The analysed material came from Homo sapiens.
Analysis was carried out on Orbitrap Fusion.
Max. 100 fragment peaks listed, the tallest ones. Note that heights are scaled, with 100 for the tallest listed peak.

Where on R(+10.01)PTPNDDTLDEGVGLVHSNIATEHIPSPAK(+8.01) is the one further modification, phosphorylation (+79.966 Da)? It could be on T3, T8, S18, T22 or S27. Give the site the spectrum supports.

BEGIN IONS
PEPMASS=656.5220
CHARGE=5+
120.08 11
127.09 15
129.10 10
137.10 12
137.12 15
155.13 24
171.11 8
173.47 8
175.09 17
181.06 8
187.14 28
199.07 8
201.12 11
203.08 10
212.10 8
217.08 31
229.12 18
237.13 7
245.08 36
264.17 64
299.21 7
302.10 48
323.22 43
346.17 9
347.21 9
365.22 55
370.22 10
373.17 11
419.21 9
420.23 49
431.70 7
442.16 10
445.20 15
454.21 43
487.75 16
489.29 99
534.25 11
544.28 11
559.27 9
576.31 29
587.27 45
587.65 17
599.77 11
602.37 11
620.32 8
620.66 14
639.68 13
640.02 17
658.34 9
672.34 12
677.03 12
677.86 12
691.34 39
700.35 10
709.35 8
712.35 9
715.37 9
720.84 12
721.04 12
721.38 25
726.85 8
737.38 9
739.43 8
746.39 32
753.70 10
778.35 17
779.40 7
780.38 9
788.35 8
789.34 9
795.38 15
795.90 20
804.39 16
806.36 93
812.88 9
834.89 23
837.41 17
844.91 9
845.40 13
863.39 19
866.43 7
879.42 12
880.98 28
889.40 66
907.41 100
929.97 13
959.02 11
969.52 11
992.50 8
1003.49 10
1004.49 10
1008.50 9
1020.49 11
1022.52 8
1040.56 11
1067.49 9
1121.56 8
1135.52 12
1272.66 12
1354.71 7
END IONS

The peptide is R(+10.01)PTPNDDTLDEGVGLVHSNIATEHIPS(+79.97)PAK(+8.01); the site is S27. There is a fit between y5 at 587.27, y6 at 700.35 and y7 at 837.41 and S27, and none between y5 at 587.27, y6 at 700.35 and y7 at 837.41 and T22. S27 fits y9++ at 534.25, y5 at 587.27 and y7 at 837.41; the alternative, S18, fails to. A fit to b8++ at 454.21, y5 at 587.27 and b8 at 907.41 is obtained with S27 and not with T8.

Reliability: near certain
What each peak is: y1-H2O (137.12), y1 (155.13), int GL (171.11), int DT-H2O (199.07), int LD-CO (201.12), int PN (212.10), int DT (217.08), int LD (229.12), int VH (237.13), int DE (245.08), b2 (264.17), int DEG (302.10), y3 (323.22), b6++ (346.17), b3-H2O (347.21), b3 (365.22), y7-H3PO4++ (370.22), y7++ (419.21), int PNDD (442.16), b8-H2O++ (445.20), b8++ (454.21), y5-H3PO4 (489.29), y9++ (534.25), b5 (576.31), y5 (587.27), y6-H3PO4 (602.37), y17+++ (620.32), y17+++ isotope (620.66), y19+++ (672.34), y13-H3PO4++ (677.86), b6 (691.34), y6 (700.35), y20+++ (715.37), y13++ (726.85), y7-H3PO4 (739.43), y14-H3PO4++ (746.39), y21+++ (753.70), b7-H2O (788.35), b7-NH3 (789.34), y14++ (795.38), b7 (806.36), y7 (837.41), y15++ (844.91), y15++ isotope (845.40), a8 (879.42), y17-H3PO4++ (880.98), b8-H2O (889.40), b8 (907.41), y17++ (929.97), y19-H3PO4++ (959.02), y9-H3PO4 (969.52), a9 (992.50), b9 (1020.49), y10-H3PO4 (1040.56), y9 (1067.49), b10 (1135.52), y13-H3PO4 (1354.71)